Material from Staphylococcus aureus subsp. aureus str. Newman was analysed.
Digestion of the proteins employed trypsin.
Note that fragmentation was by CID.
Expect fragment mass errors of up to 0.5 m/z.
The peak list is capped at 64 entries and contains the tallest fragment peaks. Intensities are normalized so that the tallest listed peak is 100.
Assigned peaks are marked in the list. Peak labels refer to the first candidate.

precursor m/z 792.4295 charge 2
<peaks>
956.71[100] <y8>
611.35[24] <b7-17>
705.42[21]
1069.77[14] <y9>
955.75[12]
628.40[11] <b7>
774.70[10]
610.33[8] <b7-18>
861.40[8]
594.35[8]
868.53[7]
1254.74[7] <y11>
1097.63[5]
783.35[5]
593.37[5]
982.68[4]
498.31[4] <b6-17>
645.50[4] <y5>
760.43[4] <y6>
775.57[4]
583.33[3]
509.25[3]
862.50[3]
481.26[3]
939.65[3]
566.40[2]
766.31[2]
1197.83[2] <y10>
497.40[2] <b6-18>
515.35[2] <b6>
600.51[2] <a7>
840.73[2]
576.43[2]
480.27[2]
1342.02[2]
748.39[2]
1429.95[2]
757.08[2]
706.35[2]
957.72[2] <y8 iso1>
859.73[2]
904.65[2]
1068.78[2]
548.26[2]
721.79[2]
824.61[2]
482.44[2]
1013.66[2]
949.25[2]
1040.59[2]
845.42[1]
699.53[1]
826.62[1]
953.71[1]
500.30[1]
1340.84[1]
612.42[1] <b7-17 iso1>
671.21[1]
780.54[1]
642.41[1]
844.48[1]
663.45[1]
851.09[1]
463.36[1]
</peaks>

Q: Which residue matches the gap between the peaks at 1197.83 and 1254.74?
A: gap=56.91; residue=glycine (G); residue mass=57.02

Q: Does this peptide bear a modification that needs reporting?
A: Yes. On the peptide: a heavy SILAC label on K15.

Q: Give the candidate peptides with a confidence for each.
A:
#1 AGNSGQIPVDYTLIK(+8.01): 99%

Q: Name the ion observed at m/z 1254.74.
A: At m/z 1254.74: y11, corresponding to the last 11 residues (GQIPVDYTLIK), charge 1+.